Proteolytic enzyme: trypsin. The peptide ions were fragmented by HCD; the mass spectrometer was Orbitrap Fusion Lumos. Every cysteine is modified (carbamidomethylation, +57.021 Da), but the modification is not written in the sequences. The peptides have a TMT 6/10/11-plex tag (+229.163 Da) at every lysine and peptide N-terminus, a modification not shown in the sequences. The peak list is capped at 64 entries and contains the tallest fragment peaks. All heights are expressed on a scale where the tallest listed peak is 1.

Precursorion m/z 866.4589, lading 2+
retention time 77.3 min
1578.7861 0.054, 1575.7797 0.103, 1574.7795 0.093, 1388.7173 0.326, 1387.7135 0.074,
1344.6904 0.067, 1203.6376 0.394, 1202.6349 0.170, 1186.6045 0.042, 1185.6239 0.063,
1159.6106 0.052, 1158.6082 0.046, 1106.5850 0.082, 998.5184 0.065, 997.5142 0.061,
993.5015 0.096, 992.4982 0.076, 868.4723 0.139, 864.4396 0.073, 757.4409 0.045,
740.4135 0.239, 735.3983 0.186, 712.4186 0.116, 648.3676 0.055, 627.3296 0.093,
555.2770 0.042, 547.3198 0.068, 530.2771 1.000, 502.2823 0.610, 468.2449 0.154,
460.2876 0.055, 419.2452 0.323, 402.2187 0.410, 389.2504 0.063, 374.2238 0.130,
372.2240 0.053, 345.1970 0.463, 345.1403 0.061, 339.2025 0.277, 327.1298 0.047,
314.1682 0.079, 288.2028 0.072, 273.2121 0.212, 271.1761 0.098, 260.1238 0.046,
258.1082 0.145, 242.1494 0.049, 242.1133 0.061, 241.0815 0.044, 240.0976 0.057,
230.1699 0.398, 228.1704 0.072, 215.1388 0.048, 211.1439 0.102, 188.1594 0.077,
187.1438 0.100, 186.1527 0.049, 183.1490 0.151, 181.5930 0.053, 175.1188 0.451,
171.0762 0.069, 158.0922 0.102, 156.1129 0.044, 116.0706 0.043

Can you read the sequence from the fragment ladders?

The precursor is at m/z 866.4589, its charge is 2+, and its neutral mass is 1730.903 Da.

y series, read from the C-terminus, beginning at water plus a proton (19.018):
y1 175.1188: +156.1010 = R
y2 288.2028: +113.0840 = L/I
y3 389.2504: +101.0476 = T
y4 460.2876: +71.0372 = A
y5 547.3198: +87.0322 = S
y6 648.3676: +101.0478 = T
y7 735.3983: +87.0307 = S
y8 864.4396: +129.0413 = E
y9 992.4982: +128.0586 = Q
y11 1202.6349: +210.1367 = a gap that fits L/I + P (order open)
y13 1387.7135: +185.0786 = a gap that fits A + N, or G + Q (order open)
Interval from the last y ion to the full peptide (MH+): 344.20 = D with the terminal +229.16

The b series is read from the N-terminus and starts from a proton (1.007):
b1 345.1970: +344.1897 = D with the terminal +229.16
b2 402.2187: +57.0217 = G
b3 530.2771: +128.0584 = Q
b4 627.3296: +97.0525 = P
b5 740.4135: +113.0839 = L/I
b6 868.4723: +128.0588 = Q
b7 997.5142: +129.0419 = E

Answer: the peptide is DGQPLQESTSATLR, with calculated mass 1730.900 Da. The ladders do not distinguish L from I.

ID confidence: confident
Marked peaks: 175.1188 [y1] | 288.2028 [y2] | 389.2504 [y3] | 460.2876 [y4] | 547.3198 [y5] | 648.3676 [y6] | 735.3983 [y7] | 864.4396 [y8] | 992.4982 [y9] | 1202.6349 [y11] | 1387.7135 [y13] | 345.1970 [b1] | 402.2187 [b2] | 530.2771 [b3] | 627.3296 [b4] | 740.4135 [b5] | 868.4723 [b6] | 997.5142 [b7] | 158.0922 [y1-NH3] | 271.1761 [y2-NH3] | 372.2240 [y3-NH3] | 374.2238 [a2] | 502.2823 [a3] | 712.4186 [a5] | 183.1490 [internal PL-CO] | 187.1438 [internal TL-CO] | 211.1439 [internal PL] | 215.1388 [internal TL] | 240.0976 [internal QE-H2O] | 242.1133 [internal TSA-H2O] | 242.1494 [internal LQ] | 258.1082 [internal QE] | 260.1238 [internal TSA] | 327.1298 [internal QES-H2O] | 339.2025 [internal QPL] | 345.1403 [internal QES] | 468.2449 [internal PLQE] | 555.2770 [internal PLQES] | 230.1699 [tag ion] | 998.5184 [b7 iso1]